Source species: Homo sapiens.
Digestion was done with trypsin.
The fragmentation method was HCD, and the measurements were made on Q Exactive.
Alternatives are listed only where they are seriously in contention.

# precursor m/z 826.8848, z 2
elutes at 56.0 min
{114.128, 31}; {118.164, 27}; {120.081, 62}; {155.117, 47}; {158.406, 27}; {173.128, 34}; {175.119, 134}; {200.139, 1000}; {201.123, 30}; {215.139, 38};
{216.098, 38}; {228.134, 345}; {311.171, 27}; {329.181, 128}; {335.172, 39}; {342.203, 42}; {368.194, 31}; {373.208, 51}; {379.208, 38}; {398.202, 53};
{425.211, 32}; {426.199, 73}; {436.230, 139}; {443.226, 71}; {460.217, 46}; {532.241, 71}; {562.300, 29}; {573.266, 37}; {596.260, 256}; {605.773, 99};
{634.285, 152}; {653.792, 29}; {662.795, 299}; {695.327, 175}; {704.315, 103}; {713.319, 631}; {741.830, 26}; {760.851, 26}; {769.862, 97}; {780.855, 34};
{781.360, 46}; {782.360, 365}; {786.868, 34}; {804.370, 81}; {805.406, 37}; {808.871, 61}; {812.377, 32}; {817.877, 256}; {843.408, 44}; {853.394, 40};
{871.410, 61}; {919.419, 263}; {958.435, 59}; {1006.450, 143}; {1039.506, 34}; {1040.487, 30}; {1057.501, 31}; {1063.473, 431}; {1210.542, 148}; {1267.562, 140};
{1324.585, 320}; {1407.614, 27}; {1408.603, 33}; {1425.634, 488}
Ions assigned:
120.081 → immonium F
175.119 → y1
200.139 → a2
215.139 → internal LT
216.098 → internal TGG
228.134 → b2
311.171 → b3-H2O
329.181 → b3
368.194 → b4-H2O
379.208 → y3
425.211 → b5-H2O
436.230 → y4
443.226 → b5
460.217 → y8++
532.241 → y10++
596.260 → y5
605.773 → y11++
634.285 → y12++
653.792 → y13-H2O++
662.795 → y13++
695.327 → y6
704.315 → y14-H2O++
713.319 → y14++
760.851 → y15-H2O++
769.862 → y15++
782.360 → y7
817.877 → parent-H2O++
843.408 → a9
853.394 → b9-H2O
871.410 → b9
919.419 → y8
958.435 → b10
1006.450 → y9
1057.501 → b11
1063.473 → y10
1210.542 → y11
1267.562 → y12
1324.585 → y13
1407.614 → y14-H2O
1408.603 → y14-NH3
1425.634 → y14
Proposed peptides:
* [Carbamidomethyl]-GLTGGFGSHSVC[Carbamidomethyl]GGFR | about even
Precursor neutral mass: 1651.755 Da